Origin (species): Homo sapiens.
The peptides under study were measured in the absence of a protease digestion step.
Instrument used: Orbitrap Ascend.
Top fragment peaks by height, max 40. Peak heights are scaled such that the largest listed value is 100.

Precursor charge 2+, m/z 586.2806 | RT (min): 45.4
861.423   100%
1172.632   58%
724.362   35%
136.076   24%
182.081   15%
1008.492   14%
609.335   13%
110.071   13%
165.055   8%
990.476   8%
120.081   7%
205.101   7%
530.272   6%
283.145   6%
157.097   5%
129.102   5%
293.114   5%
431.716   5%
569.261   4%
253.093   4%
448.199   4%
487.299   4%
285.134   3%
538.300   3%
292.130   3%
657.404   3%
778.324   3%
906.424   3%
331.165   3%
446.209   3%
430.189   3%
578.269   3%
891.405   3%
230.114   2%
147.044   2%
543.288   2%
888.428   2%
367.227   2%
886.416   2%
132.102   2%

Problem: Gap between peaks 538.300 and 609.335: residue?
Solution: The gap amounts to 71.035; the matching residue is alanine (A) at residue mass 71.037.

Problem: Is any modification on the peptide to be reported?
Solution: No, none to report.

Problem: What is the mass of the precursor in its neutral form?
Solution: A neutral mass of 1170.547 Da follows from (m/z − 1.00728) × 2.

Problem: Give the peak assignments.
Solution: 182.081: y1+ +Y, 538.300: y4+ +TRV, 609.335: y5+ +A, 724.362: y6+ +D, 861.423: y7+ +H, 1008.492: y8+ +F, 448.199: b3+ +YFH, 891.405: b7+, 446.209: b7++, 990.476: b8+ +V, 430.189: b3-H2O+, 283.145: a2+, 253.093: int. HD, 285.134: int. FH, 110.071: imm. H, 120.081: imm. F, 136.076: imm. Y

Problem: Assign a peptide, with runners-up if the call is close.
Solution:
* YFHDATRVY | 99%